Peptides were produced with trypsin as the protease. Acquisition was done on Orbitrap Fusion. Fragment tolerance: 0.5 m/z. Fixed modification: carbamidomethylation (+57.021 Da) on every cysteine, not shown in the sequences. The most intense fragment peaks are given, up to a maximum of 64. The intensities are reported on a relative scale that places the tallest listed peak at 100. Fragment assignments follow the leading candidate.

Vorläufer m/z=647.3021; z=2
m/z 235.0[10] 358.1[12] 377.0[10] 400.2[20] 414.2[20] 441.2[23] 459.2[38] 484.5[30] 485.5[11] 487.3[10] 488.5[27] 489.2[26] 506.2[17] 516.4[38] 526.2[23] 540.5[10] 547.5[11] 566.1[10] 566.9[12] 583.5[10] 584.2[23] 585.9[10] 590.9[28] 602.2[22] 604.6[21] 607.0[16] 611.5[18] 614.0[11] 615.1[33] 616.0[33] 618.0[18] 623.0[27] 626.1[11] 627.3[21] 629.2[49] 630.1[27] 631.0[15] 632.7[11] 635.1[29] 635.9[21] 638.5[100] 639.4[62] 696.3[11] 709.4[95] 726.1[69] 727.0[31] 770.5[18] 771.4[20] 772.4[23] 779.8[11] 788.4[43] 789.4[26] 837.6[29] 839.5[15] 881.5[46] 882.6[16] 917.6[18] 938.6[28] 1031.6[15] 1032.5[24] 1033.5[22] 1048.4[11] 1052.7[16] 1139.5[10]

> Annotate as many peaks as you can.
487.3 [y4], 788.4 [y7 +GDE], 917.6 [y8 +E], 459.2 [y8^2], 1031.6 [y9 +N], 516.4 [y9^2], 377.0 [b3 +DFN], 506.2 [b4 +E], 1048.4 [b9], 771.4 [y7-NH3], 235.0 [a2], 638.5 [precursor-H2O^2], 789.4 [y7 iso1]

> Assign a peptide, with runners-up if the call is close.
  DFNEGDELQVK | 0.99

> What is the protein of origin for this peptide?
Transmembrane 9 superfamily member (KP509_35G001000, A0A8T2QDV7), residues 35 to 45.